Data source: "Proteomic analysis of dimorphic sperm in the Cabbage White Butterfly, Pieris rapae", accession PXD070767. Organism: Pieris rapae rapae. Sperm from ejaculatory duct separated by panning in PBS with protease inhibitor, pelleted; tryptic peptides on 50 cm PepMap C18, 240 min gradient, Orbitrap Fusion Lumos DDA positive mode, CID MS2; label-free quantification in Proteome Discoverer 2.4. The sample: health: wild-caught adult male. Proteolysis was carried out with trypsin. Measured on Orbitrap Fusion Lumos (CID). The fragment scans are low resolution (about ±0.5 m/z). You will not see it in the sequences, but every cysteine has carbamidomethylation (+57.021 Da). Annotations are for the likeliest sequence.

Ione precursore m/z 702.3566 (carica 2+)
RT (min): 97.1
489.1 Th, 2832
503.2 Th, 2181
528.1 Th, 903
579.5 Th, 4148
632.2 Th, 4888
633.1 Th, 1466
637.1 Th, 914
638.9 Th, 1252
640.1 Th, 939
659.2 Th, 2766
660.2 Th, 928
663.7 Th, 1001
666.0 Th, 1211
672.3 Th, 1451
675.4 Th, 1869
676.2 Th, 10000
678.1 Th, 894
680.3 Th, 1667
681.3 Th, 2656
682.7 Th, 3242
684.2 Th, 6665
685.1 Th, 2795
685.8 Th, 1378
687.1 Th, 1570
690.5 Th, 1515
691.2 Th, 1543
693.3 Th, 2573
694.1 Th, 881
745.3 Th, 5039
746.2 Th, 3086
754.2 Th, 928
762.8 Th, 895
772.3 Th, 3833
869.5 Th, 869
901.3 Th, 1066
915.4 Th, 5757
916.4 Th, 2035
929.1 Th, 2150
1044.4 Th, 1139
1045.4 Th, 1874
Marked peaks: y4 503.2, y5 632.2, y6 745.3, y8 915.4, y9 1044.4, y10²⁺ 579.5, b4 489.1, b6 659.2, b7 772.3, b8 901.3, b5-H2O 528.1, precursor-H2O²⁺ 693.3, y5 13C 633.1, b6 13C 660.2, y6 13C 746.2, y8 13C 916.4
Match: MDLEGLIENELK, 0.99
Modifications: none
Elemental formula: C60H102N14O22S
Precursor mass error: -1.9 ppm
Matched intensity: 47%
Backbone bonds with an ion: 6 of 11
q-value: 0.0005
Order not fixed by the main ion series: M1-D2, G5-L6, N9-K12